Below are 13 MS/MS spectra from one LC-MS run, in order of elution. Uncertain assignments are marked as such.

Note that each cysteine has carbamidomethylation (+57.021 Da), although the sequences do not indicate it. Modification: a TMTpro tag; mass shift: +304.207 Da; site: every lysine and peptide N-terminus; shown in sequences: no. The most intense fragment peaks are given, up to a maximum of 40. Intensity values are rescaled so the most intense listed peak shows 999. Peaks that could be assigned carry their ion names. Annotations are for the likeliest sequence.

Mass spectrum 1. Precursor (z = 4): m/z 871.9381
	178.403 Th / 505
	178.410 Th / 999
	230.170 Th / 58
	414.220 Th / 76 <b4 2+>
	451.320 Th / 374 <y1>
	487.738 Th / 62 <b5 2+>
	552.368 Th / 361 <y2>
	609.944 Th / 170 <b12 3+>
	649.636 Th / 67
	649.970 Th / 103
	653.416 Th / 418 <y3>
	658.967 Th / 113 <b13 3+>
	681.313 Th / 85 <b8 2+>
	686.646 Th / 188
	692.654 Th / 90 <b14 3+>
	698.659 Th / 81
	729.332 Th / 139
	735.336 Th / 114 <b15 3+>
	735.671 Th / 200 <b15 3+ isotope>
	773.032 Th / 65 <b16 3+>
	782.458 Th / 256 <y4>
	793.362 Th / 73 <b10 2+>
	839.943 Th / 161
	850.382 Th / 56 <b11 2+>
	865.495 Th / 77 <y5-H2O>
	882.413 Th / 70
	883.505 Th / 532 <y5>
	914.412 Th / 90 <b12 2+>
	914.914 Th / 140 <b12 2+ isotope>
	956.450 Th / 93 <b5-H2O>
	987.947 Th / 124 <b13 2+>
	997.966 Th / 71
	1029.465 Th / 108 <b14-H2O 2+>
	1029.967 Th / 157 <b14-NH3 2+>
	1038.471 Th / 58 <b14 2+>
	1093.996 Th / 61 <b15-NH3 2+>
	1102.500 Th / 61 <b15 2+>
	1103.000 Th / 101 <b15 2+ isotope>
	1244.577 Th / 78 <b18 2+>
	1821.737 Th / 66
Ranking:
- QQHEM(+15.99)CLNHSNQFTQLGNITETTK at M+1 - confident
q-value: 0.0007; From protein: Coiled-coil and C2 domain-containing protein 1A (CC2D1A, Q6P1N0); Location: 585-608; Order not shown by the fragments: Q1-E4, C6-N8, H9-S10, G17-N18

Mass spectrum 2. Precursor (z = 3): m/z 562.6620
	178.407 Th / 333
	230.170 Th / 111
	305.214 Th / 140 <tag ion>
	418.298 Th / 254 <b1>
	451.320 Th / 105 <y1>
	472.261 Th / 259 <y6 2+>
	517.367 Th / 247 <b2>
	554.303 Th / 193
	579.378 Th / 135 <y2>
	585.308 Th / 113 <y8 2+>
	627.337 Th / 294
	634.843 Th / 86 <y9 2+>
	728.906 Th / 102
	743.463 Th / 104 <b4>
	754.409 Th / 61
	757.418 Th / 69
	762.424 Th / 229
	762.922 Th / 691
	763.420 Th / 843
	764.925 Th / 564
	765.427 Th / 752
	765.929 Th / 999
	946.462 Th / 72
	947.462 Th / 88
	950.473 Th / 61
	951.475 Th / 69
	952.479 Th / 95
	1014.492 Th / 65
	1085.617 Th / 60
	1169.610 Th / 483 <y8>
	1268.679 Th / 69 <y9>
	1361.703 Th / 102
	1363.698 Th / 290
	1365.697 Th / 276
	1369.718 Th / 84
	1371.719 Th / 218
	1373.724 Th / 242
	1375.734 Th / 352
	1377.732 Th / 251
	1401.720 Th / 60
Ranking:
- LVPEAVGDQK plus a sodium ion in place of a proton (+21.982 Da), site not determined - fairly confident
From protein: Cysteine--tRNA ligase, cytoplasmic (CARS1, P49589); Location: 286-295

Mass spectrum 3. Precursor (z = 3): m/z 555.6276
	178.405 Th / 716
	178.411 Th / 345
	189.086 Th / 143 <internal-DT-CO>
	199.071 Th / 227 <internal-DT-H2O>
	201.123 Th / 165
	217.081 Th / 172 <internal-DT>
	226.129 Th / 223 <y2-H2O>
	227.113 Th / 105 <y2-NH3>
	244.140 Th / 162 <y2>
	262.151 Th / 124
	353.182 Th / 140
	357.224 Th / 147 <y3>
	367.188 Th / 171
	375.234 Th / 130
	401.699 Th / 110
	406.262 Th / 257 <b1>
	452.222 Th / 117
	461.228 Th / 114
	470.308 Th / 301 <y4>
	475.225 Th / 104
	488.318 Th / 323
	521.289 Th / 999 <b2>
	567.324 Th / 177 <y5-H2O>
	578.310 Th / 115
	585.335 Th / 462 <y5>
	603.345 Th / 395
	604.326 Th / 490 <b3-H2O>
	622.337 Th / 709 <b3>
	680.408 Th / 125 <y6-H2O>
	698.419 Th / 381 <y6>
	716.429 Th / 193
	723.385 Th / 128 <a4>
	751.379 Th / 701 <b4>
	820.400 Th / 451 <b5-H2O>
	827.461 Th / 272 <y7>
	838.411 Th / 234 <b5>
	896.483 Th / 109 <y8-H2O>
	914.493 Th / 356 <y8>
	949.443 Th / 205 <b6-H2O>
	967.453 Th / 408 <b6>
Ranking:
- TDTESELDLIS(-18.01)R - leaning
- TDTESELD(-18.01)LISR - doubtful
From protein: C-1-tetrahydrofolate synthase, cytoplasmic (MTHFD1, P11586); Location: 761-772

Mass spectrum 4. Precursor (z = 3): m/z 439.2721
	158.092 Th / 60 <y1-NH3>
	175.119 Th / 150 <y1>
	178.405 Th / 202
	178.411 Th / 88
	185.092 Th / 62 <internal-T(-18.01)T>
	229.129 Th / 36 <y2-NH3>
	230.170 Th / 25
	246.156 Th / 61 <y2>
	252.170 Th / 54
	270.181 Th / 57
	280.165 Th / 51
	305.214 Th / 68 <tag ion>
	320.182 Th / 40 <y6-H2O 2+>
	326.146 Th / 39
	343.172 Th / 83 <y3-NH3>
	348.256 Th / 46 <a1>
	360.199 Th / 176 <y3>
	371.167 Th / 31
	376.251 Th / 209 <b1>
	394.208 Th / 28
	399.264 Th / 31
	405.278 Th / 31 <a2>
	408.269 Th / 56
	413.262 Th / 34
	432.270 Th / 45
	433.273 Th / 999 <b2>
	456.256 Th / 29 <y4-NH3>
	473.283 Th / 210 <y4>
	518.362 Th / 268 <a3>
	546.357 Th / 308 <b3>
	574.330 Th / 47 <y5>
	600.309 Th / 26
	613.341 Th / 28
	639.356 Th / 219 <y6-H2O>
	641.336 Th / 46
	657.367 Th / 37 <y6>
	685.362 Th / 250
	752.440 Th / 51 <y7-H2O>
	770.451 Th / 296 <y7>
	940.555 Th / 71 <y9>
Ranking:
- AGILT(-18.01)TLNAR - fairly confident
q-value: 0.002; From protein: DNA replication licensing factor MCM7 (MCM7, P33993); Location: 472-481; Order not shown by the fragments: none

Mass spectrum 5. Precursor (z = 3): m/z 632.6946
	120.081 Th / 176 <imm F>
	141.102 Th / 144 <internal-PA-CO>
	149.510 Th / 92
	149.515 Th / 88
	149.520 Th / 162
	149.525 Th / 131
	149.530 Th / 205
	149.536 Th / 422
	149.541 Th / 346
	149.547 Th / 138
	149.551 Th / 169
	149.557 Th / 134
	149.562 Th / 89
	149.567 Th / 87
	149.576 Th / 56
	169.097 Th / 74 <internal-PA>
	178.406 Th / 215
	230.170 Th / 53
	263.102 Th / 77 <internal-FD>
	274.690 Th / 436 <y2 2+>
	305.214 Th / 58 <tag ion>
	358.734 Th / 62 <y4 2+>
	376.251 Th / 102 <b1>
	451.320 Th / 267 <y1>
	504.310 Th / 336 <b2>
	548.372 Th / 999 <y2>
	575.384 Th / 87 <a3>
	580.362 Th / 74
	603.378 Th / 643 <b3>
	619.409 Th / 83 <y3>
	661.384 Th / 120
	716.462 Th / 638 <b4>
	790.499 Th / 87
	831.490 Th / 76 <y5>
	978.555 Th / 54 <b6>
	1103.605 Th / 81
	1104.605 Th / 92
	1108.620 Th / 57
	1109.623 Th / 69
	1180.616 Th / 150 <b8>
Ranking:
- AQVIFDSDPAPK - confident
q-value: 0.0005; From protein: RNA polymerase II-associated factor 1 homolog (PAF1, Q8N7H5); Location: 219-230; Order not shown by the fragments: F5-D6

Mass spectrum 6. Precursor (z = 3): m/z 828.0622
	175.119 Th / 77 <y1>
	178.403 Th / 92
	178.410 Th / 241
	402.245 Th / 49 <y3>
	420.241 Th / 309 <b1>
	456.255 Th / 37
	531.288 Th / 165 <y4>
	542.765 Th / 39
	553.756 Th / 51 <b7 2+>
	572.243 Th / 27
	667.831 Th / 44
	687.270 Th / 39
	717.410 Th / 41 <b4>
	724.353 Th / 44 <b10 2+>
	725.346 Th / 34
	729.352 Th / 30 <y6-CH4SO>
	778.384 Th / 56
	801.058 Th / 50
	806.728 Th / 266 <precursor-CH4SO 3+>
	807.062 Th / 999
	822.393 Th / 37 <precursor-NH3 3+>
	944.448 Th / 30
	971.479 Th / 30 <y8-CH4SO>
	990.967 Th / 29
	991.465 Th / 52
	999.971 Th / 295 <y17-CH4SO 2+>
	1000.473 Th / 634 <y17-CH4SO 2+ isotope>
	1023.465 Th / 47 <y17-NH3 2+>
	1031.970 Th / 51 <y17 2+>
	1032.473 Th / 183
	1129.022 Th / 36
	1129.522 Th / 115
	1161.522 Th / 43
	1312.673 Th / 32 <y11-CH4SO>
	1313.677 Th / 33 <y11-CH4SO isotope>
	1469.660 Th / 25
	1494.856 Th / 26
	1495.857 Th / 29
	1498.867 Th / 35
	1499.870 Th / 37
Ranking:
- DPTVHDDVLELEM(+15.99)DELNR + a sodium ion in place of a proton (+21.982 Da) (site open) - tentative

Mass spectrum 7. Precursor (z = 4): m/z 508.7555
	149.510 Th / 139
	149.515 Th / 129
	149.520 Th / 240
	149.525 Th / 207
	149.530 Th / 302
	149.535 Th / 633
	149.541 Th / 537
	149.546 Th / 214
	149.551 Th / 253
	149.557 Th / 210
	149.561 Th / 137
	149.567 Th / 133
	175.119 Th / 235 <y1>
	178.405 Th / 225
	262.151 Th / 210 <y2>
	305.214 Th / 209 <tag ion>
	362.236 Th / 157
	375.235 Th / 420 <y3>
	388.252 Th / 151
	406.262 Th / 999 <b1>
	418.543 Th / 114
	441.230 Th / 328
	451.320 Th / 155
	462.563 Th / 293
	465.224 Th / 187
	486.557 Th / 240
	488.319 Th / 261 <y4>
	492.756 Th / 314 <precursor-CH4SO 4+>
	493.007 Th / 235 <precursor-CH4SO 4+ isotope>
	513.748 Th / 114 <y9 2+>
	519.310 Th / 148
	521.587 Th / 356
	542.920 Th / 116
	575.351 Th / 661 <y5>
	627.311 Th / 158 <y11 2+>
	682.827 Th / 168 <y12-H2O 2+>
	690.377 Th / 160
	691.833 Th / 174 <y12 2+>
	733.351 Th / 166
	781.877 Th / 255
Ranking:
- TPM(+15.99)ENIGLQDSLLSR plus a calcium ion in place of two protons (+37.947 Da), site not determined - fairly confident
From protein: DNA replication licensing factor MCM3 (MCM3, P25205); Location: 464-478

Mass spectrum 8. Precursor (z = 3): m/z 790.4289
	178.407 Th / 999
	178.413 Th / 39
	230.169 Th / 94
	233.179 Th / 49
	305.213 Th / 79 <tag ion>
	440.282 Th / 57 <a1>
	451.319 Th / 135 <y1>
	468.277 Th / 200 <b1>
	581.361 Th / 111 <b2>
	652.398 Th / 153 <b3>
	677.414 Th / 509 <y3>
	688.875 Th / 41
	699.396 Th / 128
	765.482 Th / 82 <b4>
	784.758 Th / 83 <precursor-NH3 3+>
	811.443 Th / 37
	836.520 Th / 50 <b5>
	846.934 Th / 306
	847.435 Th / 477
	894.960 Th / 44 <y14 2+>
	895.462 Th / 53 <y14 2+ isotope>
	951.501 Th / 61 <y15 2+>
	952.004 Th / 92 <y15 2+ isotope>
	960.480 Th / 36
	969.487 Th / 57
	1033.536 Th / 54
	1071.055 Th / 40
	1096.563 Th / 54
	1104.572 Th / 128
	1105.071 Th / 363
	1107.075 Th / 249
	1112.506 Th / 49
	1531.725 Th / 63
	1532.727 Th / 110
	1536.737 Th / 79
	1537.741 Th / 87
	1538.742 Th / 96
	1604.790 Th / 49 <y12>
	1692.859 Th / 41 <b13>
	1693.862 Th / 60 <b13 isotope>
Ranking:
- YIAIASTTVETTDPEK plus a sodium ion in place of a proton (+21.982 Da), site not determined - tentative

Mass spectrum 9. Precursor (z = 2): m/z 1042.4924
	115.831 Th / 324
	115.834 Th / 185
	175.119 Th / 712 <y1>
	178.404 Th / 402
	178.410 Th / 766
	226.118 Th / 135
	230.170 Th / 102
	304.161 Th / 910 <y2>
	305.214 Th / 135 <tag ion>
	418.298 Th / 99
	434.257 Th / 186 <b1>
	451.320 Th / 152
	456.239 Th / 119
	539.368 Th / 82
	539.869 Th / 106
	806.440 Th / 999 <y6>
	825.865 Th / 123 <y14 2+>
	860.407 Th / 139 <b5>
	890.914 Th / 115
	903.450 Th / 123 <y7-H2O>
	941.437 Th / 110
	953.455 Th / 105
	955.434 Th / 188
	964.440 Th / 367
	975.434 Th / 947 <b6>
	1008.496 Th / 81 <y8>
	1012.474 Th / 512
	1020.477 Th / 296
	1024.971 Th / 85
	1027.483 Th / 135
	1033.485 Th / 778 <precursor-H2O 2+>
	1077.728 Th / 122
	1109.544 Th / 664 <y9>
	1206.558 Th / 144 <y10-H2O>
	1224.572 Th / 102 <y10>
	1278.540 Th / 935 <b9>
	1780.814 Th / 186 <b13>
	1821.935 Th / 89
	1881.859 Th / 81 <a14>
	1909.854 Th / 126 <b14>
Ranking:
- EFAGEDTSDLFLEER + a sodium ion in place of a proton (+21.982 Da) (site open) - fairly confident
From protein: Exportin-1 (XPO1, O14980); Location: 1024-1038

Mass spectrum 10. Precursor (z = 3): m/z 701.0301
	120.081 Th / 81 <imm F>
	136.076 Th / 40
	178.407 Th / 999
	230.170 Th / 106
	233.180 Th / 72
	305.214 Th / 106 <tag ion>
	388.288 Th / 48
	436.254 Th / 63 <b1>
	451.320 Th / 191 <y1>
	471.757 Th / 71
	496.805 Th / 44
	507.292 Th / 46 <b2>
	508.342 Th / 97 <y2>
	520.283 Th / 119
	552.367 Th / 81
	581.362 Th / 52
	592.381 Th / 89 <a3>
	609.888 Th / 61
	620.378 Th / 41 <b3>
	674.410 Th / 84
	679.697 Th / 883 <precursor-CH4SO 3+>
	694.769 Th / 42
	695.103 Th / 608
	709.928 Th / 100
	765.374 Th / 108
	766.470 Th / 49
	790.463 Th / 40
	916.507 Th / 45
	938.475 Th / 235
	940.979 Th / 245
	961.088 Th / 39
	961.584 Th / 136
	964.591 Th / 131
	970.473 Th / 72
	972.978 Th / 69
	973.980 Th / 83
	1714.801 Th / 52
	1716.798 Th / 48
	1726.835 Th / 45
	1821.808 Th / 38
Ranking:
- MAIM(+15.99)VQSPMFDGK with a sodium ion in place of a proton (+21.982 Da) (unlocalised) - doubtful
- MAIMVQSPM(+15.99)FDGK plus a sodium ion in place of a proton (+21.982 Da), site not determined - doubtful

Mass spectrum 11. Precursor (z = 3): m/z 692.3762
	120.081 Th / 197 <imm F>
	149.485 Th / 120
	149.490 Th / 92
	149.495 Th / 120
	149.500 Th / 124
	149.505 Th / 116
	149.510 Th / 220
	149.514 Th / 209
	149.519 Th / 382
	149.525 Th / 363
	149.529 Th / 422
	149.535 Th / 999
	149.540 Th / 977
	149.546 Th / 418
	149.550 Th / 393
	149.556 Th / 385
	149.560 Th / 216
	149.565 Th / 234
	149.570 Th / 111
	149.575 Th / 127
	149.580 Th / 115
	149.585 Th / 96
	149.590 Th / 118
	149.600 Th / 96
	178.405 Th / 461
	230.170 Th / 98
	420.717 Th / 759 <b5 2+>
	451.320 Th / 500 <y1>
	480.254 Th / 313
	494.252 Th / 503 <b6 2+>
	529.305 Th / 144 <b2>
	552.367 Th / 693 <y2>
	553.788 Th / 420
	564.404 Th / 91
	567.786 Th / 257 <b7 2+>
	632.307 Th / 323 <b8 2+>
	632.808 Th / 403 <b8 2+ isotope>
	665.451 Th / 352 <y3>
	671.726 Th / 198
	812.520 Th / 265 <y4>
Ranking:
- SHSAH(+15.99)FFEFLTK - leaning

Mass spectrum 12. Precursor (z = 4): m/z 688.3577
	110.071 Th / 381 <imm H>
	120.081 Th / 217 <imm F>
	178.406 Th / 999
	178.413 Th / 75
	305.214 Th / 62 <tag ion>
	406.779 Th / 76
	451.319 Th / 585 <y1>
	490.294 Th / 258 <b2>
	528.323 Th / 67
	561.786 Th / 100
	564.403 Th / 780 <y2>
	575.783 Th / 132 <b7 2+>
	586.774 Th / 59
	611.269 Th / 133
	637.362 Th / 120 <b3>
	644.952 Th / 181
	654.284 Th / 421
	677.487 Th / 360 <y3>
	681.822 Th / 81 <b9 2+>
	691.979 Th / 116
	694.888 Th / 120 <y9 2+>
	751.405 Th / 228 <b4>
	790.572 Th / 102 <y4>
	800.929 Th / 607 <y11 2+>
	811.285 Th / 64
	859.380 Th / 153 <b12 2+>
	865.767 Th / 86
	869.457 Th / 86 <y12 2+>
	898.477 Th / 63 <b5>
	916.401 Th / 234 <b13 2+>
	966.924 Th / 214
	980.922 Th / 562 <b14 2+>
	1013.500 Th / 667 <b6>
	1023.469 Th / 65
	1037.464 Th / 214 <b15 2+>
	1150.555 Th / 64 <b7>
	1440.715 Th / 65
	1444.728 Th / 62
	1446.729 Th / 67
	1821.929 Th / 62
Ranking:
- GQFNFDHPDAFDNELILK with a sodium ion in place of a proton (+21.982 Da); the site is not settled - fairly confident
From protein: Uridine-cytidine kinase 2 (UCK2, Q9BZX2); Location: 79-96

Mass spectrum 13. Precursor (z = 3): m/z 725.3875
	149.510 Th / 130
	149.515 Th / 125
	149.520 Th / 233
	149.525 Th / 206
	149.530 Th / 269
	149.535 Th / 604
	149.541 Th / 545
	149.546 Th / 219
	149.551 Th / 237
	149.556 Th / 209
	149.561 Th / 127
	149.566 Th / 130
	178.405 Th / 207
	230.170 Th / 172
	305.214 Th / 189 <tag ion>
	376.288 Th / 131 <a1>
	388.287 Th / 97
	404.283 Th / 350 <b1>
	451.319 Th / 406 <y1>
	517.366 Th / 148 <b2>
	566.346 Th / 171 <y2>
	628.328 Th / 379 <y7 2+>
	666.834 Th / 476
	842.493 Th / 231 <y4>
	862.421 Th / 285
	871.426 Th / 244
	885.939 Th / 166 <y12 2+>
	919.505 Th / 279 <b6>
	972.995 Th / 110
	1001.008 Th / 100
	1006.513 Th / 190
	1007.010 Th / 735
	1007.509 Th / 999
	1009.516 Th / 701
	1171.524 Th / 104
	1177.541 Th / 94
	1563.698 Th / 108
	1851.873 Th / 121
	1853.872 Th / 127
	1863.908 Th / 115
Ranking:
- VLGTEDLYDYIDK and a sodium ion in place of a proton (+21.982 Da), position not fixed by the fragments - fairly confident
From protein: Casein kinase II subunit alpha (CSNK2A1, P68400); Location: 248-260

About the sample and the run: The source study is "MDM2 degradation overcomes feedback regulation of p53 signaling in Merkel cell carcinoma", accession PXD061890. Sample: Homo sapiens. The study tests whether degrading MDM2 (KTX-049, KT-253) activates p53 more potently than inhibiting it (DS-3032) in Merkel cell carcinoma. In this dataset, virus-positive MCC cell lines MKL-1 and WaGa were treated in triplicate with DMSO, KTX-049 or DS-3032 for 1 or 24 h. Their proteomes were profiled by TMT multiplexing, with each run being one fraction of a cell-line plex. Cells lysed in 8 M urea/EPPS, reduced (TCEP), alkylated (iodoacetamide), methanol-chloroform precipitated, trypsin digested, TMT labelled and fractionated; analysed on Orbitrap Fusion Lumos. The proteins were cleaved with trypsin. The fragmentation method was HCD, and the measurements were made on Orbitrap Fusion Lumos.